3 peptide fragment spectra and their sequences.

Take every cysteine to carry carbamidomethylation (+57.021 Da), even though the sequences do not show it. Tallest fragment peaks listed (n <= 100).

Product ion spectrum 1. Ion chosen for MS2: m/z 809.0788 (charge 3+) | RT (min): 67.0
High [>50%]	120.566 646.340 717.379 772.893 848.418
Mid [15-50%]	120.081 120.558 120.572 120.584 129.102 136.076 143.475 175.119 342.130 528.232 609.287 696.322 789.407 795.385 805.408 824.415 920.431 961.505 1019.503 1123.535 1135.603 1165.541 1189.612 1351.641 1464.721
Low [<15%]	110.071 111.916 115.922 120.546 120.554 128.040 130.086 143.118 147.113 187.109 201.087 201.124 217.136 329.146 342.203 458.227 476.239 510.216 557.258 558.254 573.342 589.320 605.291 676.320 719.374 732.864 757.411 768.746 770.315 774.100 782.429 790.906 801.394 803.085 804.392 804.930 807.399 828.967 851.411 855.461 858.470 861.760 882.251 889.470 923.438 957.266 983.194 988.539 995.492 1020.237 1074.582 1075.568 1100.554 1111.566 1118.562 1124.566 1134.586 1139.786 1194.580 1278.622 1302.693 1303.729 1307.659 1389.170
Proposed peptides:
- VSPEDPAVQAELDLIMAGIEAEK (almost certain)
Interpreted peaks:
- y1, 147.11
- y4, 476.24
- y5, 589.32
- y6, 646.34
- y7, 717.38
- y8, 848.42
- y9, 961.51
- y10, 1074.58
- y11, 1189.61
- y12, 1302.69
- b2, 187.11
- b5, 528.23
- b7, 696.32
- b8, 795.39
- b9, 923.44
- b11, 1123.54
- b13, 1351.64
- b14, 1464.72
- y1-H2O, 129.10
- y1-NH3, 130.09
- y4-H2O, 458.23
- y15-NH3(2+), 807.40
- b5-H2O, 510.22
- precursor-H2O(3+), 803.09
- int. QAE, 329.15
- int. PED, 342.13
- int. LDL, 342.20
- int. PEDPAV, 609.29

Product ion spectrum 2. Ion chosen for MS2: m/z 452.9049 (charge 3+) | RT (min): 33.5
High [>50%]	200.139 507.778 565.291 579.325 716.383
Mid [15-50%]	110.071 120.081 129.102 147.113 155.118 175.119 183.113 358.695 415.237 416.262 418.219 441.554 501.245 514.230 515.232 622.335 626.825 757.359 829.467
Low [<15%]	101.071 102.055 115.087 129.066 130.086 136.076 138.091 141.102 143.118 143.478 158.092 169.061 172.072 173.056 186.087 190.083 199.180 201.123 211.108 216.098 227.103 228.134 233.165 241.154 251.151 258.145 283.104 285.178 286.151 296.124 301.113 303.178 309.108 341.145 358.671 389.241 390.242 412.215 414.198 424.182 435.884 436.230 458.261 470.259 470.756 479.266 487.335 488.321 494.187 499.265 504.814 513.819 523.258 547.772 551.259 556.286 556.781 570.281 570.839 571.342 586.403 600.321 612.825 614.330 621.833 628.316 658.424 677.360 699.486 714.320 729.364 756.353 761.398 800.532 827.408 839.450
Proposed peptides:
- NLDGQIHYLQR (almost certain)
Interpreted peaks:
- y1, 175.12
- y2, 303.18
- y3, 416.26
- y4, 579.33
- y5, 716.38
- y5(2+), 358.70
- y6, 829.47
- y6(2+), 415.24
- y7(2+), 479.27
- y8(2+), 507.78
- y9(2+), 565.29
- y10(2+), 621.83
- b2, 228.13
- y1-NH3, 158.09
- y2-NH3, 286.15
- y7-NH3(2+), 470.76
- y8-NH3(2+), 499.27
- y9-H2O(2+), 556.29
- y9-NH3(2+), 556.78
- y10-H2O(2+), 612.83
- b2-NH3, 211.11
- a2, 200.14
- int. DG, 173.06
- int. GQ, 186.09
- int. IH, 251.15
- int. DGQ, 301.11
- int. LDGQ, 414.20
- int. GQIH, 436.23
- imm. Q, 101.07
- imm. H, 110.07
- imm. Y, 136.08

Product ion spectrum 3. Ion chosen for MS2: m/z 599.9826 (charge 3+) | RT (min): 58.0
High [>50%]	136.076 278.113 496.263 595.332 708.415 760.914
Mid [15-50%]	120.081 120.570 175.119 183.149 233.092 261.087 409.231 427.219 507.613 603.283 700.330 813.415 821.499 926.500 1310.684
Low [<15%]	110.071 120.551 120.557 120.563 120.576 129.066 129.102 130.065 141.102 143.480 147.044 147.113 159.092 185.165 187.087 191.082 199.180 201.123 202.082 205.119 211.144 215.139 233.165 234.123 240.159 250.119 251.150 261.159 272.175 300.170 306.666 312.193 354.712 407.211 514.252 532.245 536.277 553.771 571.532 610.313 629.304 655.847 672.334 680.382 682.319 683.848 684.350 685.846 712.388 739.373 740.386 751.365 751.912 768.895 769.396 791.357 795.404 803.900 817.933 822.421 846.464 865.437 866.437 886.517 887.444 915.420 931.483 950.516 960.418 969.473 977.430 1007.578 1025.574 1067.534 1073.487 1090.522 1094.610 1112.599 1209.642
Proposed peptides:
- YNPLTDSWILVSPHR (almost certain)
Interpreted peaks:
- y1, 175.12
- y3, 409.23
- y3(2+), 205.12
- y4, 496.26
- y5, 595.33
- y6, 708.42
- y6(2+), 354.71
- y7, 821.50
- y8, 1007.58
- y9, 1094.61
- y10, 1209.64
- y11, 1310.68
- y11(2+), 655.85
- y12(2+), 712.39
- y13(2+), 760.91
- y13(3+), 507.61
- y14(2+), 817.93
- b2, 278.11
- b7, 791.36
- b8, 977.43
- b9, 1090.52
- y13-H2O(2+), 751.91
- b2-NH3, 261.09
- b8-NH3, 960.42
- b9-NH3, 1073.49
- b14-NH3(2+), 803.90
- a2, 250.12
- int. PL-CO, 183.15
- int. PL, 211.14
- int. LT, 215.14
- int. WI-CO, 272.18
- int. WI, 300.17
- int. PLT, 312.19
- int. PLTD, 427.22
- int. PLTDS, 514.25
- int. PLTDSW, 700.33
- imm. H, 110.07
- imm. Y, 136.08
- imm. W, 159.09

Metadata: The digesting enzyme was trypsin. Acquisition instrument: Orbitrap Ascend.